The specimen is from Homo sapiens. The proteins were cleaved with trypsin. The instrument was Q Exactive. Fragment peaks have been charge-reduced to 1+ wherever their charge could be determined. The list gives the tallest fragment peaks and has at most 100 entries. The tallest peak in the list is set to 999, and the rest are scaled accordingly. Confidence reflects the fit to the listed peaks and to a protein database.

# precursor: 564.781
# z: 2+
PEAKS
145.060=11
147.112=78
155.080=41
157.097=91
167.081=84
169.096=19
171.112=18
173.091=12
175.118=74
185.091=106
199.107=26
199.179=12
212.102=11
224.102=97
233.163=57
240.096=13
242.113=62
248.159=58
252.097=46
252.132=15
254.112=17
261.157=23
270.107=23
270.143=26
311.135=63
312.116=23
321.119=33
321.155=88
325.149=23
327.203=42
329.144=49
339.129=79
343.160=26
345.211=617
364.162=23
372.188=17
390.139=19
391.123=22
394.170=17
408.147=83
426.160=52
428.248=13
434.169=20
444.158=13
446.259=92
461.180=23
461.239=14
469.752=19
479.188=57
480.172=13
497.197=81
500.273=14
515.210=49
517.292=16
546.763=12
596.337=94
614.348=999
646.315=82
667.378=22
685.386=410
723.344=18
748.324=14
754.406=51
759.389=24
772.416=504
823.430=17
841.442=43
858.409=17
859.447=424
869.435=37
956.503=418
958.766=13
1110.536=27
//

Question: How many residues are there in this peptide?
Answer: It contains 12 residues.

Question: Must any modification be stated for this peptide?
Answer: Modifications to report: none.

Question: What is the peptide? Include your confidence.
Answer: DGPSSAPATPTK, probability 99%

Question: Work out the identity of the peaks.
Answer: 147.112 is y1, 248.159 is y2, 345.211 is y3, 446.259 is y4, 517.292 is y5, 614.348 is y6, 685.386 is y7, 772.416 is y8, 859.447 is y9, 956.503 is y10, 270.107 is b3, 515.210 is b6, 327.203 is y3-18, 428.248 is y4-18, 500.273 is y5-17, 596.337 is y6-18, 667.378 is y7-18, 754.406 is y8-18, 841.442 is y9-18, 469.752 is y10-18^2+, 252.097 is b3-18, 339.129 is b4-18, 426.160 is b5-18, 497.197 is b6-18, 145.060 is a2, 242.113 is a3, 155.080 is int GP, 157.097 is int PS-28, 167.081 is int PS-18, 169.096 is int AP, 171.112 is int TP-28, 173.091 is int AT, 185.091 is int PS, 199.107 is int TP, 252.132 is int PAT-18, 270.143 is int PAT, 329.144 is int GPSS, 343.160 is int PSSA

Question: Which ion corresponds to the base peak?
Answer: m/z 614.348 is y6: the last 6 residues (PATPTK), charge 1+.

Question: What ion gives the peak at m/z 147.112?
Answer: The peak at m/z 147.112 comes from y1, that is, the last residue (K), charge 1+.